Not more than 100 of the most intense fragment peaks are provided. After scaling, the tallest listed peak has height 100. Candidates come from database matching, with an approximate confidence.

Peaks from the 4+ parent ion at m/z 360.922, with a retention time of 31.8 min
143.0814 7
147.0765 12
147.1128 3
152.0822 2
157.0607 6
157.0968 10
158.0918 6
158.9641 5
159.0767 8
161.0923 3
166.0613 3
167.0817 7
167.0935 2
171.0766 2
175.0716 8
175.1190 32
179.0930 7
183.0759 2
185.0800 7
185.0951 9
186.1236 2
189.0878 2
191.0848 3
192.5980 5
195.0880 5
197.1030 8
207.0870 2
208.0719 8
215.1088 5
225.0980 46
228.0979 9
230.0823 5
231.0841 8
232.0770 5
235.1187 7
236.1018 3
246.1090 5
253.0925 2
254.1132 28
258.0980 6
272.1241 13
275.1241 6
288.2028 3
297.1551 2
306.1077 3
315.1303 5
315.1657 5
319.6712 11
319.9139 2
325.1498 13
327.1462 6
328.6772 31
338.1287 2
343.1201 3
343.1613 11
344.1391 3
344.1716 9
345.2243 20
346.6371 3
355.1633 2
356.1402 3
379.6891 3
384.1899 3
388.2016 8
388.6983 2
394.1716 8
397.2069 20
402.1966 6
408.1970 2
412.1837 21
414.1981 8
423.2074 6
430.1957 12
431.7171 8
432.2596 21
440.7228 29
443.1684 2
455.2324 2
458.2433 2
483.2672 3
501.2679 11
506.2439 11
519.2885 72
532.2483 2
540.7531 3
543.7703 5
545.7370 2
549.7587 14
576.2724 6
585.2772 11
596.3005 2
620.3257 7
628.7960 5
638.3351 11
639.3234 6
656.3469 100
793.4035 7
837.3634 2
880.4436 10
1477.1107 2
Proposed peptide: PSSASMSHHSSGLR [0.99]
PTMs: none
Chemical formula: C57H93N21O21S
Cleavages seen: 12 of 13
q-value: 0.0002
Order not fixed by the main ion series: P1-S2
Ion assignments:
internal SS-CO	147.0765
internal SS-H2O	157.0607
a(2)	157.0968
y(1)-NH3	158.0918
internal SA	159.0767
b(2)-H2O	167.0817
internal SS	175.0716
y(1)	175.1190
internal SH-CO	197.1030
internal SH-H2O	207.0870
internal SH	225.0980
internal SSA-H2O	228.0979
internal SSA	246.1090
b(3)-H2O	254.1132
b(3)	272.1241
internal HH	275.1241
y(2)	288.2028
a(4)	315.1657
y(6)-H2O^2	319.6712
b(4)-H2O	325.1498
y(6)^2	328.6772
internal MSH-H2O	338.1287
b(4)	343.1613
y(3)	345.2243
internal MSH	356.1402
y(7)-H2O^2	388.2016
y(7)^2	397.2069
a(5)	402.1966
b(5)-H2O	412.1837
b(5)	430.1957
y(8)-H2O^2	431.7171
y(4)	432.2596
y(8)^2	440.7228
internal SMSH	443.1684
y(9)^2	506.2439
y(5)	519.2885
y(10)-H2O^2	540.7531
y(10)^2	549.7587
y(11)-H2O^2	576.2724
y(11)^2	585.2772
y(12)^2	628.7960
y(6)-H2O	638.3351
y(6)-NH3	639.3234
y(6)	656.3469
y(7)	793.4035
y(8)	880.4436

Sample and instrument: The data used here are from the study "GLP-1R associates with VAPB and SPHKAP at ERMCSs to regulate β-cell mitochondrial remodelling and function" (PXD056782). This one is from Rattus norvegicus. The peptides result from digestion with trypsin. Fragmentation: HCD; instrument: Q Exactive.